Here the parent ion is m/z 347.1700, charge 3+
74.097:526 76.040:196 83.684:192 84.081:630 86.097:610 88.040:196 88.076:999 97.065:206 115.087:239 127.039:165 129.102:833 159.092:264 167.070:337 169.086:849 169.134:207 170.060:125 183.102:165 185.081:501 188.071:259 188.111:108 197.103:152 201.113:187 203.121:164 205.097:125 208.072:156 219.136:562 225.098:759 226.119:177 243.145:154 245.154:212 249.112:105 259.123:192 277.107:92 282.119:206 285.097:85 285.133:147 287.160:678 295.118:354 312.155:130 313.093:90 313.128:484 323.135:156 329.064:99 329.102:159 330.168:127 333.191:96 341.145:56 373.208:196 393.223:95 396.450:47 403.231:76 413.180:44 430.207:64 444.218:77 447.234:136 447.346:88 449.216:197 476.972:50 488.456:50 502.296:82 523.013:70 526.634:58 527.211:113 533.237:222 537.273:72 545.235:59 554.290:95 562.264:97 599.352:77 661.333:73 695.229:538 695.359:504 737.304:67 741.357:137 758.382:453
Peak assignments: 205.10 = y1 +W | 333.19 = y2 +K | 447.23 = y3 +N | 562.26 = y4 +D | 661.33 = y5 +V | 758.38 = y6 +P | 282.12 = b3 +GSH | 430.21 = y3-NH3 | 545.24 = y4-NH3 | 741.36 = y6-NH3 | 84.08 = immonium K-NH3 | 88.04 = immonium D | 159.09 = immonium W
Potential peptides: {"GSHPVDNKW": "fairly high"}
Modifications: none
Monoisotopic mass: 1038.4883 Da
Precursor error: -0.1 ppm
Intensity explained: 15%
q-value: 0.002
Residues whose order the peaks leave open: G1-H3

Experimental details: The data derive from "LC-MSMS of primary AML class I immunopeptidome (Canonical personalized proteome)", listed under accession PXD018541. The sample under study is from Homo sapiens. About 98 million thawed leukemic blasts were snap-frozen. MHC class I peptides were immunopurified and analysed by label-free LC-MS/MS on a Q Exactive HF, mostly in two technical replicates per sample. There was no protease digestion in this experiment. The spectra were recorded on Q Exactive HF.